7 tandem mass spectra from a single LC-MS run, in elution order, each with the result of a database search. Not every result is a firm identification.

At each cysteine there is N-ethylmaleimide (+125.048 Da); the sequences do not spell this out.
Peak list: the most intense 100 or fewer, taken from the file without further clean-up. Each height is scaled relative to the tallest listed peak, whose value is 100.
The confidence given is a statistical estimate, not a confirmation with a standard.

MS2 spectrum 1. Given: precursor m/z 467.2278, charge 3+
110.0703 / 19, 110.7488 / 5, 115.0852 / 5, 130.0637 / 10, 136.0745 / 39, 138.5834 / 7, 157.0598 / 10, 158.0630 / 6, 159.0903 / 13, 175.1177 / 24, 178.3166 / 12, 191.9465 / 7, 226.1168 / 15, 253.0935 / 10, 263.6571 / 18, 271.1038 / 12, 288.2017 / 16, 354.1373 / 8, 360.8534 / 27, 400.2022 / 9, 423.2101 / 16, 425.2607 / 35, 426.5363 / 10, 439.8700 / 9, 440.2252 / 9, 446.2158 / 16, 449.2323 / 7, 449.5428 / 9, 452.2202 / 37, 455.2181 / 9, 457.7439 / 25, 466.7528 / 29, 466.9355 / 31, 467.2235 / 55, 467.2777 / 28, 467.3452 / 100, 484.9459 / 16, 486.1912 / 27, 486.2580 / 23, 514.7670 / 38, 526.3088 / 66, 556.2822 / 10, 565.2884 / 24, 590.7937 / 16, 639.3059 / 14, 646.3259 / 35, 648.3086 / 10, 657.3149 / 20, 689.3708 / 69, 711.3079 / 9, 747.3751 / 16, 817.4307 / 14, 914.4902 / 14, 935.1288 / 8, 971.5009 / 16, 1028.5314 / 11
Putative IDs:
  NS(-18.01)STGGPQYTHLR (prob. 35%)
  NSS(-18.01)TGGPQYTHLR (prob. 35%)
  NSST(-18.01)GGPQYTHLR (prob. 20%)
Too few site-determining ions to place the modification firmly.
Ions assigned, assuming the first:
110.0703 imm H
136.0745 imm Y
157.0598 int(S(-18.01)S)
175.1177 y1
226.1168 int(PQ)
253.0935 b3-H2O
263.6571 y4++
271.1038 b3
288.2017 y2
354.1373 b4-H2O
425.2607 y3
449.2323 y7-NH3++
457.7439 y7++
467.2235 precursor+++
486.1912 b6
486.2580 y8++
514.7670 y9++
526.3088 y4
556.2822 y10-H2O++
565.2884 y10++
689.3708 y5
711.3079 b8
817.4307 y6
914.4902 y7
971.5009 y8
1028.5314 y9

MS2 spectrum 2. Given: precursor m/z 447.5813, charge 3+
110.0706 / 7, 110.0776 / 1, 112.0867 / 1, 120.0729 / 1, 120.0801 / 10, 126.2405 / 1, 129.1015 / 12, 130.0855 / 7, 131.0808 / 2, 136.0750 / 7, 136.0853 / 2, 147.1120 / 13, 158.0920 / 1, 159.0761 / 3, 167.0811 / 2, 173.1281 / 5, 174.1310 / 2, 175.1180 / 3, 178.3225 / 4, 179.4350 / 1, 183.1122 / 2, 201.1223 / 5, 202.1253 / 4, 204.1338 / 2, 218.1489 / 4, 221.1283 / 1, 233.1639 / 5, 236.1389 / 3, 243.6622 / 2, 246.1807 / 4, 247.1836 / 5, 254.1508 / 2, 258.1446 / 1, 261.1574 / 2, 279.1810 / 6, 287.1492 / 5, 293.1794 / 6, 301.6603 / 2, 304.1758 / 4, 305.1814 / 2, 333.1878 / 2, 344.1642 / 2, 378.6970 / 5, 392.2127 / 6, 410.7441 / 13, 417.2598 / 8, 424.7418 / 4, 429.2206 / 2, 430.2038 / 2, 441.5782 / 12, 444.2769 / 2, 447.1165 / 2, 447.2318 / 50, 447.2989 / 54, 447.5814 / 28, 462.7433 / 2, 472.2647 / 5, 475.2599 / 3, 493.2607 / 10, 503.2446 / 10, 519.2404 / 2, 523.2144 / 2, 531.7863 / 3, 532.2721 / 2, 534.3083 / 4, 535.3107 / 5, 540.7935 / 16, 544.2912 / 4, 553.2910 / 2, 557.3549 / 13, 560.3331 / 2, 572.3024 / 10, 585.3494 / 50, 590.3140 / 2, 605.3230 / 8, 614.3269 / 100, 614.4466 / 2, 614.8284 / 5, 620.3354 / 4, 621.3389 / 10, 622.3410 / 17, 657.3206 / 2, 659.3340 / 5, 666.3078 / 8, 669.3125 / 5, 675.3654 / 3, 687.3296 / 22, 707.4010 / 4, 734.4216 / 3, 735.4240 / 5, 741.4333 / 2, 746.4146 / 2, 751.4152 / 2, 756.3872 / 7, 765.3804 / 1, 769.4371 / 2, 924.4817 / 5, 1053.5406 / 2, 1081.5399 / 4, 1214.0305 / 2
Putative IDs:
  IFRPAPS(-18.01)PTSSAK (prob. 85%)
  none of these (prob. 15%)
Modifications: dehydration on S7; Elemental formula: C61H97N17O17; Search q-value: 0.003
Ions assigned:
112.0867 imm R-NH3
120.0801 imm F
129.1015 y1-H2O
130.0855 y1-NH3
131.0808 int(SA-CO)
147.1120 y1
159.0761 int(SA)
167.0811 int(PS(-18.01))
201.1223 y2-NH3
218.1489 y2
233.1639 a2
261.1574 b2
287.1492 y6-NH3++
293.1794 b5++
304.1758 int(FR)
333.1878 b6-NH3++
378.6970 y8++
392.2127 y4
417.2598 b3
424.7418 b8++
441.5782 precursor-H2O+++
447.5814 precursor+++
462.7433 y10++
472.2647 int(FRPA)
475.2599 b9++
493.2607 y5
531.7863 y11-H2O++
540.7935 y11++
553.2910 b11-H2O++
557.3549 a5
572.3024 y6-H2O
585.3494 b5
590.3140 y6
605.3230 y12-H2O++
614.3269 y12++
614.8284 y12++ isotope
659.3340 y7
751.4152 b7
756.3872 y8
924.4817 y10

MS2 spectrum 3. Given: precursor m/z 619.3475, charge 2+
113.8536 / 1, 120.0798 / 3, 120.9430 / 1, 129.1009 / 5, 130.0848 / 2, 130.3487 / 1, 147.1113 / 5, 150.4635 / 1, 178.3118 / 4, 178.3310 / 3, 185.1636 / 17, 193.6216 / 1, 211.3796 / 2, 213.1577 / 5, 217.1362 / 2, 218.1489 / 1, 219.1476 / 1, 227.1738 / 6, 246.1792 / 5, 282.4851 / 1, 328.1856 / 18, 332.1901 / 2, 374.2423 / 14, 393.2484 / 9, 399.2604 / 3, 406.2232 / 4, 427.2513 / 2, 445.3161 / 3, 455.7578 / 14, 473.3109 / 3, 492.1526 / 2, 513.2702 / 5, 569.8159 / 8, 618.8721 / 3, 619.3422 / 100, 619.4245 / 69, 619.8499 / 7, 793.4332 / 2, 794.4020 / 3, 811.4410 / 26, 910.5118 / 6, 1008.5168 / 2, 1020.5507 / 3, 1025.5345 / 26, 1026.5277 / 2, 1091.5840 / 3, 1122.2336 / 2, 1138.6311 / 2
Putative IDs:
  VLDVPRPENAK (prob. 99%)
Modifications: none; Elemental formula: C54H92N16O17; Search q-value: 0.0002; Specificity: one end was not made by the enzyme
Ions assigned:
129.1009 y1-H2O
130.0848 y1-NH3
147.1113 y1
185.1636 a2
213.1577 b2
218.1489 y2
328.1856 b3
332.1901 y3
399.2604 a4
406.2232 y7++
427.2513 b4
455.7578 y8++
513.2702 y9++
569.8159 y10++
619.3422 precursor++
619.8499 precursor++ isotope
793.4332 y7-H2O
794.4020 y7-NH3
811.4410 y7
910.5118 y8
1008.5168 y9-NH3
1020.5507 b9
1025.5345 y9
1091.5840 b10
1138.6311 y10

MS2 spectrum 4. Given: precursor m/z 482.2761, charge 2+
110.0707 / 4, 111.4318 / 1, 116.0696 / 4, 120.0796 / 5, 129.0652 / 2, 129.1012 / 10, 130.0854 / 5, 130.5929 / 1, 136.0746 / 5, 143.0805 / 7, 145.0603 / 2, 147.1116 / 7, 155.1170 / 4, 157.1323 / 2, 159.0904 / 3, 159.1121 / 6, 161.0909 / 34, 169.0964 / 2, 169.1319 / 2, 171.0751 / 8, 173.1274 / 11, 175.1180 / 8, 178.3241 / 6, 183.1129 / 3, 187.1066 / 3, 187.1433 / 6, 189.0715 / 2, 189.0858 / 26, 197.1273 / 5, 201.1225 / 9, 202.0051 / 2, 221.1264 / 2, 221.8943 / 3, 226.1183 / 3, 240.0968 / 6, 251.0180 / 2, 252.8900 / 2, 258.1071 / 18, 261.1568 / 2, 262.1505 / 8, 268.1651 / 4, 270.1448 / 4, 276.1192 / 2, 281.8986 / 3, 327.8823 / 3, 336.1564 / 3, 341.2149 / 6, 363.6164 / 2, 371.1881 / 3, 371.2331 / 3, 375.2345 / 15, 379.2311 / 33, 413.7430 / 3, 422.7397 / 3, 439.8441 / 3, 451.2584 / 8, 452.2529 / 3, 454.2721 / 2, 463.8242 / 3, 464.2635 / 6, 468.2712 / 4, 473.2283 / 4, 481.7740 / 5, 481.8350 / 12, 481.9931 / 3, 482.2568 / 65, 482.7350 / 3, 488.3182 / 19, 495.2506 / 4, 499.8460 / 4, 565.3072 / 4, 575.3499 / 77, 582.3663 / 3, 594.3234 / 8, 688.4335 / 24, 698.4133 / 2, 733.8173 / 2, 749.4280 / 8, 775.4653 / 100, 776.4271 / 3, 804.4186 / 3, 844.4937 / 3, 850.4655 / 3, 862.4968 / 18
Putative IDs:
  TSSLSLLSR (prob. 99%)
Modifications: none; Elemental formula: C40H74N12O15; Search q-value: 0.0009; Specificity: one end was not made by the enzyme
Ions assigned:
161.0909 a2
171.0751 b2-H2O
173.1274 int(SL-CO)
175.1180 y1
183.1129 int(SL-H2O)
189.0858 b2
201.1225 int(SL)
258.1071 b3-H2O
262.1505 y2
276.1192 b3
371.1881 b4-H2O
375.2345 y3
379.2311 y7-H2O++
488.3182 y4
575.3499 y5
688.4335 y6
775.4653 y7
844.4937 y8-H2O
862.4968 y8

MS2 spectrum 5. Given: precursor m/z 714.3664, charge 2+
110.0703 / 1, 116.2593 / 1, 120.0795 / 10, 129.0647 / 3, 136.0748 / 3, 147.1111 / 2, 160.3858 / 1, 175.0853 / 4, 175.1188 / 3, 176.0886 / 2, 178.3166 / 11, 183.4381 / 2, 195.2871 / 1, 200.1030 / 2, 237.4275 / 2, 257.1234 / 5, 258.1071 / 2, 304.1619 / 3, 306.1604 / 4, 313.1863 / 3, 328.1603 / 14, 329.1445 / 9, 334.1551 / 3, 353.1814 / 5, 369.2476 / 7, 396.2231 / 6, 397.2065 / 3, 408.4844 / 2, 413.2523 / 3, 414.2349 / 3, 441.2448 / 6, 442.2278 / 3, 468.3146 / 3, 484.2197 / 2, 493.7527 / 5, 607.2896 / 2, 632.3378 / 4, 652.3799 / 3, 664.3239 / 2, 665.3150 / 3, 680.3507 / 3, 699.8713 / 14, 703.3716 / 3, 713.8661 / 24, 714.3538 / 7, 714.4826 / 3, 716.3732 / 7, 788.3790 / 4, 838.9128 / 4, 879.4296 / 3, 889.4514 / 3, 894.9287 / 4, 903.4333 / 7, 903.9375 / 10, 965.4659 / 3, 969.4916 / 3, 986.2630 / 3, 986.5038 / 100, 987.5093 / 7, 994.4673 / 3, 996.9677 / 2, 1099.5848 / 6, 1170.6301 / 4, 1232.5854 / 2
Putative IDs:
  GAQ(+0.98)ALPWAEVTQR (prob. 95%)
Modifications: deamidation on Q3; Elemental formula: C63H98N18O20; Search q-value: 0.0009
Ions assigned:
129.0647 b2
175.1188 y1
258.1071 b3
329.1445 b4
414.2349 a5
442.2278 b5
484.2197 int(PWAE)
493.7527 y8++
632.3378 y5
703.3716 y6
889.4514 y7
986.5038 y8
987.5093 y8 isotope
1099.5848 y9
1170.6301 y10

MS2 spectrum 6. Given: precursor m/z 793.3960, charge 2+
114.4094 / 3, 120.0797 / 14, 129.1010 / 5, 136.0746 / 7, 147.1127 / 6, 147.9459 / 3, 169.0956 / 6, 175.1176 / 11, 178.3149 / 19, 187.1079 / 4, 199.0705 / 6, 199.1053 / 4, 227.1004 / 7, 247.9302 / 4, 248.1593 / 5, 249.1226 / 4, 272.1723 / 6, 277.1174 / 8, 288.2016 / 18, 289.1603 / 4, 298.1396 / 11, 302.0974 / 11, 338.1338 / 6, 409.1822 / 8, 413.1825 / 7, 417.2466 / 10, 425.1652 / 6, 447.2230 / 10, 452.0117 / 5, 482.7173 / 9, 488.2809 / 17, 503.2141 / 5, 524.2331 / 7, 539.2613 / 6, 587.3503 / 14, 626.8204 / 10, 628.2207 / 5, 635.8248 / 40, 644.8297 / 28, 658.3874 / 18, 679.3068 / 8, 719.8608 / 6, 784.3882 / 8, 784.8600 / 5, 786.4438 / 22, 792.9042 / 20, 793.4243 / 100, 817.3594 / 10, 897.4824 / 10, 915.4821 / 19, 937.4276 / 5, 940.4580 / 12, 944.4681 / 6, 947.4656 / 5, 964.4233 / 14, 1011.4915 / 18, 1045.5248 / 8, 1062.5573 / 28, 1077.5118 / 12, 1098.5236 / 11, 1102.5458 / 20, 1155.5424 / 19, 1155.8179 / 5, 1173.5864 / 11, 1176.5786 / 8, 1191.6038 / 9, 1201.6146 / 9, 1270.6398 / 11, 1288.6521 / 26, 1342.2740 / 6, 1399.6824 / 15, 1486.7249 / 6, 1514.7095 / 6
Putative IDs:
  VSE(-18.01)PEFEQAVAEIR (prob. 75%)
  VS(-18.01)EPEFEQAVAEIR (prob. 10%)
  none of these (prob. 15%)
Too few site-determining ions to place the modification firmly.
Ions assigned, assuming the first:
120.0797 imm F
169.0956 b2-H2O
175.1176 y1
187.1079 b2
199.0705 int(SE(-18.01))
199.1053 int(PE-CO)
227.1004 int(PE)
249.1226 int(EF-CO)
277.1174 int(EF)
288.2016 y2
298.1396 b3
338.1338 int(E(-18.01)PE)
417.2466 y3
425.1652 int(SE(-18.01)PE)
488.2809 y4
503.2141 int(PEFE)
524.2331 b5
587.3503 y5
635.8248 y11-H2O++
644.8297 y11++
658.3874 y6
784.3882 precursor-H2O++
786.4438 y7
897.4824 y8-H2O
915.4821 y8
1045.5248 y9-NH3
1062.5573 y9
1098.5236 b10
1173.5864 y10-H2O
1191.6038 y10
1270.6398 y11-H2O
1288.6521 y11
1399.6824 y12
1486.7249 y13

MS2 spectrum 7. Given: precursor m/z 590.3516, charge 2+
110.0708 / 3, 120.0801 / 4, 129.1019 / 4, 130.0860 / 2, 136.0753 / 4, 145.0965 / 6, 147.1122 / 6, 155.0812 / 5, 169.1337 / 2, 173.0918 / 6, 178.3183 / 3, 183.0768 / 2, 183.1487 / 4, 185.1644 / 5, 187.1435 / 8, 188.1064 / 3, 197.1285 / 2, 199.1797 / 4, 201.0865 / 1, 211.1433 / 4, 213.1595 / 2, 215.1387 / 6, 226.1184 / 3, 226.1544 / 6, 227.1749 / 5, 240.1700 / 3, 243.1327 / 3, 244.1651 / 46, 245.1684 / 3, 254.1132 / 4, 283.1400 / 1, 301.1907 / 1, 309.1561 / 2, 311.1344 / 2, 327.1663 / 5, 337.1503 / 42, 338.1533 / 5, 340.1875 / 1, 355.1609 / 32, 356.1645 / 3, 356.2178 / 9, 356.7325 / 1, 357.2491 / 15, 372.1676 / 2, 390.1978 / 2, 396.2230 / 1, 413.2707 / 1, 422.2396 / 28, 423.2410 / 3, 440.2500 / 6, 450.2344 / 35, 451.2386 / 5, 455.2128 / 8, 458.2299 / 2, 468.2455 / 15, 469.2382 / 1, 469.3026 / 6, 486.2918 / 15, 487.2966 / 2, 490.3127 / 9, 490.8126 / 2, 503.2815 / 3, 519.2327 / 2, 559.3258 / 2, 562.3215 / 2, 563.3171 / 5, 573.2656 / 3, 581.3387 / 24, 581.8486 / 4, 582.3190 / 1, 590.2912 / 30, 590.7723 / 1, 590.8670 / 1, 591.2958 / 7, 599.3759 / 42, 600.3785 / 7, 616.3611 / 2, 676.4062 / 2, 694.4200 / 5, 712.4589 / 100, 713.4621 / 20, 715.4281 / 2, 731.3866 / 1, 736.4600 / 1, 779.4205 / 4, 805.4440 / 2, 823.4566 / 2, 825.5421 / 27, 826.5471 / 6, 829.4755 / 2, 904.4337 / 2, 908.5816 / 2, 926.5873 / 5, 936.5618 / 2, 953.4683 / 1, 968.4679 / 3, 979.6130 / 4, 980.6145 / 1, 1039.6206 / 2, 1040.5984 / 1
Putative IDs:
  EAAT(-18.01)ILLELPK (prob. 65%)
  none of these (prob. 35%)
Ions assigned:
129.1019 y1-H2O
130.0860 y1-NH3
147.1122 y1
155.0812 int(AT(-18.01))
169.1337 int(T(-18.01)I-CO)
173.0918 a2
183.0768 b2-H2O
183.1487 int(LP-CO)
197.1285 int(T(-18.01)I)
199.1797 int(IL-CO)
201.0865 b2
211.1433 int(LP)
215.1387 int(LE-CO)
226.1184 int(AAT(-18.01))
226.1544 y2-H2O
227.1749 int(IL)
243.1327 int(LE)
244.1651 y2
245.1684 y2 isotope
254.1132 b3-H2O
327.1663 a4
337.1503 b4-H2O
338.1533 b4-H2O isotope
340.1875 int(ELP)
355.1609 b4
356.1645 b4 isotope
356.2178 int(LLE)
356.7325 y6++
357.2491 y3
413.2707 y7++
440.2500 a5
450.2344 b5-H2O
451.2386 b5-H2O isotope
468.2455 b5
469.3026 int(ILLE)
486.2918 y4
487.2966 y4 isotope
490.3127 y9++
490.8126 y9++ isotope
563.3171 b6-H2O
599.3759 y5
600.3785 y5 isotope
676.4062 b7-H2O
694.4200 b7
712.4589 y6
713.4621 y6 isotope
805.4440 b8-H2O
823.4566 b8
825.5421 y7
826.5471 y7 isotope
908.5816 y8
979.6130 y9
980.6145 y9 isotope

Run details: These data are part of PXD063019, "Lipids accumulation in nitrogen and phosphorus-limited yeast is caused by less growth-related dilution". The study covers Yarrowia lipolytica and Rhodotorula toruloides. Sample conditions: strain: IFO0880; material: cells; method: label-free data-dependent acquisition, Orbitrap Fusion Lumos. Protein digestion was performed with trypsin. Fragment ions were generated by HCD.